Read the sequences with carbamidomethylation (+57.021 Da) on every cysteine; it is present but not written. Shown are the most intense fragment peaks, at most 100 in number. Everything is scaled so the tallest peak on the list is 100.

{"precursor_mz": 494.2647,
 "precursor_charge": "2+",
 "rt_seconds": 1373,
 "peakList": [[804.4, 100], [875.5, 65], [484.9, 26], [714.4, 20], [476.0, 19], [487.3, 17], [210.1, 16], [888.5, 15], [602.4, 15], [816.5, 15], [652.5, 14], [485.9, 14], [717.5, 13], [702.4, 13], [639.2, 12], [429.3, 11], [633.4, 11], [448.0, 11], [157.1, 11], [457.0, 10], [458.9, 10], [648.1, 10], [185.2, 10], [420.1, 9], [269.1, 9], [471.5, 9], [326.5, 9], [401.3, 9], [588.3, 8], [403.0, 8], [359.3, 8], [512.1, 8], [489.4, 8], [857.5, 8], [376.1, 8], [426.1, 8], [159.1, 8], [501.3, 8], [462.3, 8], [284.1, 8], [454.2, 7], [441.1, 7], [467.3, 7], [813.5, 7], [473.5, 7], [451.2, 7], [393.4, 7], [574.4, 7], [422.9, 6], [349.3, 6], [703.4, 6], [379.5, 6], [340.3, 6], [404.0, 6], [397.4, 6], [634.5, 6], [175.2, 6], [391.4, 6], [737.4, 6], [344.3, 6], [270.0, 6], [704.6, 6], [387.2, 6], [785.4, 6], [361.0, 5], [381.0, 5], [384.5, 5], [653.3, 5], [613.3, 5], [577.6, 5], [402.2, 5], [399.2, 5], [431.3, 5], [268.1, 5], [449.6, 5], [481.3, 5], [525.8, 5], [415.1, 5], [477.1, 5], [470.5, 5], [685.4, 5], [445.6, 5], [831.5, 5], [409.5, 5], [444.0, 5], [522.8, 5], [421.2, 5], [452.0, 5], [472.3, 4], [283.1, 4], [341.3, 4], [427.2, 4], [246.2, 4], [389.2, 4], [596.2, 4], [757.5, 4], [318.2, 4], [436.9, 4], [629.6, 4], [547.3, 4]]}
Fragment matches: 175.2 y1+ +R | 246.2 y2+ +A | 501.3 y5+ +VVG | 588.3 y6+ +S | 702.4 y7+ +N | 831.5 y8+ +E | 888.5 y9+ +G | 157.1 b2+ +VG | 487.3 b5+ +ENS | 268.1 b3-H2O+ | 703.4 y7+ isotope
Likeliest peptide: VGENSVVGAR [0.90]
Mods: none; Molecular formula: C40H70N14O15; Monoisotopic mass: 986.5145 Da; Precursor mass error: +0.3 ppm; Bond coverage: 7 of 9; Precursor neutral mass: 986.515 Da; Stretches of unproven order: V6-G8

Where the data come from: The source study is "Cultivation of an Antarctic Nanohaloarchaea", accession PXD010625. Sample details: run type: fraction series; organism: Candidatus Nanohaloarchaeum antarcticus with Halorubrum lacusprofundi (enrichment co-culture); material: cells (whole cell protein extract); extract: SDS-PAGE gel slice, in-gel trypsin digest; fraction: gel slice above 315 kDa. Proteins were cut into peptides with trypsin. The peptides were measured on Orbitrap Fusion Lumos. Fragment tolerance: 0.5 m/z.